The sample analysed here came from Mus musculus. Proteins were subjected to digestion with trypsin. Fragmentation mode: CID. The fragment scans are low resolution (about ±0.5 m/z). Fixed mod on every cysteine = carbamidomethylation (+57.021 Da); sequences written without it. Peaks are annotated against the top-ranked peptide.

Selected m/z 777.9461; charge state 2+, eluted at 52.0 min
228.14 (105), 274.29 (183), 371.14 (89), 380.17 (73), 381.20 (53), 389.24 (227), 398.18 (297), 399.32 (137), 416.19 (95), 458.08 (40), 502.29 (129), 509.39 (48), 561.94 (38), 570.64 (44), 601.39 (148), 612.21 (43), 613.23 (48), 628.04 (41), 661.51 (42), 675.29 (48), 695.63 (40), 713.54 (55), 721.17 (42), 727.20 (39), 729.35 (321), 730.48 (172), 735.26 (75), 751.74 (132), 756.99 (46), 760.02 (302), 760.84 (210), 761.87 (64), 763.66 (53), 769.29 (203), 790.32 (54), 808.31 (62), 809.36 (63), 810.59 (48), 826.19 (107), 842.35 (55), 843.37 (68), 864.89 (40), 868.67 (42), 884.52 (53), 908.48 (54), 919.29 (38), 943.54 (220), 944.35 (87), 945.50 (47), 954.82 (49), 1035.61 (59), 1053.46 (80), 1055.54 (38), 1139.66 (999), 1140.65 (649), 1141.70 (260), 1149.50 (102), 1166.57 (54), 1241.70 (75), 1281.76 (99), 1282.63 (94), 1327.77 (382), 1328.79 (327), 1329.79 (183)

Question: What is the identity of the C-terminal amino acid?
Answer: Arginine, R.

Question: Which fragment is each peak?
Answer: 1139.66 [y10] | 1140.65 [y10 iso1] | 1327.77 [y12] | 1328.79 [y12 iso1] | 729.35 [y6] | 398.18 [b4-H2O] | 389.24 [y3] | 943.54 [y8] | 274.29 [y2] | 730.48 [y6 iso1] | 601.39 [y5] | 502.29 [y4] | 228.14 [b2] | 1281.76 [b12] | 416.19 [b4] | 1282.63 [b12 iso1] | 371.14 [y3-H2O] | 944.35 [y8 iso1] | 1053.46 [b10] | 809.36 [b8-NH3] | 1035.61 [b10-H2O] | 1166.57 [b11]

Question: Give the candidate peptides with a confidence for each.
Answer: VQSTPVTIQVIDVR, 99%

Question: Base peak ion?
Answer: The peak at m/z 1139.66 is assigned to y10, which represents the last 10 residues (PVTIQVIDVR), charge 1+.

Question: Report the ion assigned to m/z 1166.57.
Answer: The ion b11 accounts for m/z 1166.57: the first 11 residues (VQSTPVTIQVI), charge 1+.

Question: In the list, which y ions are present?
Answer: y2, y3, y4, y5, y6, y8, y10 and y12.

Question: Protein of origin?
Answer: Desmoglein-3 (Dsg3, O35902), residues 365 to 378.